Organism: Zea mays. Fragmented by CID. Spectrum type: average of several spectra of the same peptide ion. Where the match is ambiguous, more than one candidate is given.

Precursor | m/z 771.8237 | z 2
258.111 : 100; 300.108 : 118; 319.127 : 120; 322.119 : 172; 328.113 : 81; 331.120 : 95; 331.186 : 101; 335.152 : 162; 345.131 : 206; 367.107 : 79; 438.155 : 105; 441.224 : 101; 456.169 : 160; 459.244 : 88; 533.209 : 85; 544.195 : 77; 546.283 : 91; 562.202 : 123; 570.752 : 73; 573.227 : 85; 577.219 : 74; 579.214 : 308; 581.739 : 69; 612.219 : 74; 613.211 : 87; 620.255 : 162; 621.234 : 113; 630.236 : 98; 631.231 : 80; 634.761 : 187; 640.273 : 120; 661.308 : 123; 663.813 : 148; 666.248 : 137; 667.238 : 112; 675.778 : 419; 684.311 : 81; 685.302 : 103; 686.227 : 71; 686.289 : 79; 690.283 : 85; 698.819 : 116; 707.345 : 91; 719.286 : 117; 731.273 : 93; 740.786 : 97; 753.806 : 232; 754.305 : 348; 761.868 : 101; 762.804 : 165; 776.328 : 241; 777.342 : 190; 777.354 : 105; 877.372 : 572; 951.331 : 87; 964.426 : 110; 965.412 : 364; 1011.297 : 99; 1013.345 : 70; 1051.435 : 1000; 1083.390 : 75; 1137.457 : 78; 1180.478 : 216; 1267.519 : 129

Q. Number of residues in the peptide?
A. The peptide has 15 residues.

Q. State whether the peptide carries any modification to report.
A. No.

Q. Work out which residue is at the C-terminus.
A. K, lysine.

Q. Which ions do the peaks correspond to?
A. 1051.435 y_10, 877.372 y_8, 675.778 y_13-H2O++, 579.214 b_6, 776.328 y_7, 1180.478 y_11, 345.131 b_4-H2O, 777.342 y_7 M+1, 762.804 p-H2O++, 666.248 b_7, 1267.519 y_12, 661.308 y_6, 719.286 y_14-H2O++, 964.426 y_9, 441.224 y_4-H2O, 331.186 y_3, 258.111 b_3-H2O, 331.120 internal DSQ, 546.283 y_5, 459.244 y_4, 581.739 y_11-H2O++

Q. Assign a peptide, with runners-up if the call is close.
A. SSTSESSTDDSQSPK (prob. 99%)

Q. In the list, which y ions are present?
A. y3, y4, y5, y6, y7, y8, y9, y10, y11 and y12.

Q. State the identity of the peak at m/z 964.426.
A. Ion: y_9. m/z: 964.426. Corresponds to the last 9 residues (STDDSQSPK), charge 1+.

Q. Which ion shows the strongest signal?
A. You are looking at y_10 at m/z 1051.435, which corresponds to the last 10 residues (SSTDDSQSPK), charge 1+.